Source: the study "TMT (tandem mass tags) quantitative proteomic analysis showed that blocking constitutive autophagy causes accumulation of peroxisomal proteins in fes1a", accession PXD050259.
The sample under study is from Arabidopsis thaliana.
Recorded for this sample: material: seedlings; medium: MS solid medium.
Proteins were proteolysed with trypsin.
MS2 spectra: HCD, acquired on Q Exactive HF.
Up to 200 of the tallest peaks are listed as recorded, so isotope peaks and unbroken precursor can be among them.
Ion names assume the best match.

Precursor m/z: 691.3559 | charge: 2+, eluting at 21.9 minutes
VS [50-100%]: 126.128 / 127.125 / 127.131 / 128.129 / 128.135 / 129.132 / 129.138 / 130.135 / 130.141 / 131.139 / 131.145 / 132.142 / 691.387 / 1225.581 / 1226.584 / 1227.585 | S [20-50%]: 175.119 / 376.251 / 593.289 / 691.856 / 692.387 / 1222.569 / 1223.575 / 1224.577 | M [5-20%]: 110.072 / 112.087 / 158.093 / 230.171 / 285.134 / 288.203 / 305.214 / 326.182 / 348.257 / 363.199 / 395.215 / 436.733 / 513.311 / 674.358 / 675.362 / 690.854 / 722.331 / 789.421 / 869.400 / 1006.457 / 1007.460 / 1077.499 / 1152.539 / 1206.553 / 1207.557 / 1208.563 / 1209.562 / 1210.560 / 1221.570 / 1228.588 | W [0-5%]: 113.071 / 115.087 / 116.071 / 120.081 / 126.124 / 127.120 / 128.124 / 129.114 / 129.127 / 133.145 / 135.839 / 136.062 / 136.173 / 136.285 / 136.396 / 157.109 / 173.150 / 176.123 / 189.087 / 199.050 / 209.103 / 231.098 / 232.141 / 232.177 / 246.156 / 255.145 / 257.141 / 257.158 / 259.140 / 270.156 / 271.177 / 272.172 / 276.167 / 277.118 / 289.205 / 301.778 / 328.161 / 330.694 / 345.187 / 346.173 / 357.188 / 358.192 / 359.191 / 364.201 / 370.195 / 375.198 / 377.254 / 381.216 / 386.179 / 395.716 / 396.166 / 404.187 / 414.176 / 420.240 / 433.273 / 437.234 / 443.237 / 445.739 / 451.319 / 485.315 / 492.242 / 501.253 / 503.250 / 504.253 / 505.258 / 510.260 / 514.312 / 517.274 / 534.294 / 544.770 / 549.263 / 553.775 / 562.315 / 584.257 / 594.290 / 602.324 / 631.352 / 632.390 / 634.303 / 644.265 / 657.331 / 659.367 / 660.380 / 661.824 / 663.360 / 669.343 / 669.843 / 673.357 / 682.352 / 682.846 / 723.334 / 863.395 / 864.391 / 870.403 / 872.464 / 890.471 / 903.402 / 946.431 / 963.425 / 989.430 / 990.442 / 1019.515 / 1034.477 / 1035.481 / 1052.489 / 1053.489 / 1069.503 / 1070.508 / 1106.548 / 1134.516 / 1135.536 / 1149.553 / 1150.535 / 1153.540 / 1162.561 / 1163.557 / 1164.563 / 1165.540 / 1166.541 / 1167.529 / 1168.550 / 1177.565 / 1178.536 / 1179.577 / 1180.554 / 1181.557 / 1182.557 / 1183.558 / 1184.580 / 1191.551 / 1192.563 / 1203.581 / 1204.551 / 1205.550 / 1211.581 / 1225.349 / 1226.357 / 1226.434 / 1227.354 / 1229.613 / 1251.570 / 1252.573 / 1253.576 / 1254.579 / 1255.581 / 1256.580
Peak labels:
128.129	tag reporter
129.132	tag reporter
126.128	tag reporter
131.145	tag reporter
132.142	tag reporter
128.135	tag reporter
129.138	tag reporter
131.139	tag reporter
130.135	tag reporter
127.131	tag reporter
130.141	tag reporter
127.125	tag reporter
175.119	y1
593.289	y5
376.251	b1
363.199	y3
513.311	b2
1006.457	y8
869.400	y7
110.072	immonium H
305.214	cleaved tag
348.257	a1
158.093	y1-NH3
395.215	b4²⁺
1007.460	y8 isotope
436.733	b5-H2O²⁺
789.421	b4
112.087	immonium R-NH3
722.331	y6
485.315	a2
660.380	b3
276.167	y2
120.081	immonium F
492.242	y4
989.430	y8-NH3
682.352	p-H2O²⁺
870.403	y7 isotope
445.739	b5²⁺
510.260	b6²⁺
259.140	y2-NH3
594.290	y5 isotope
346.173	y3-NH3
1019.515	b6
501.253	b6-H2O²⁺
632.390	a3
396.166	internal HFE-H2O
414.176	internal HFE
128.124	tag reporter
437.234	b5-H2O²⁺ isotope
395.716	b4²⁺ isotope
544.770	b7-H2O²⁺
890.471	b5
364.201	y3 isotope
723.334	y6 isotope
129.127	tag reporter
377.254	b1 isotope
133.145	tag reporter
127.120	tag reporter
345.187	y3-H2O
176.123	y1 isotope
514.312	b2 isotope
553.775	b7²⁺
157.109	y1-H2O
872.464	b5-H2O
129.114	immonium R
1106.548	b7
126.124	tag reporter
Proposed peptide: [TMTpro]-AHFETESTR - 99%
Monoisotopic mass: 1380.6958 Da
Explained intensity: 57%
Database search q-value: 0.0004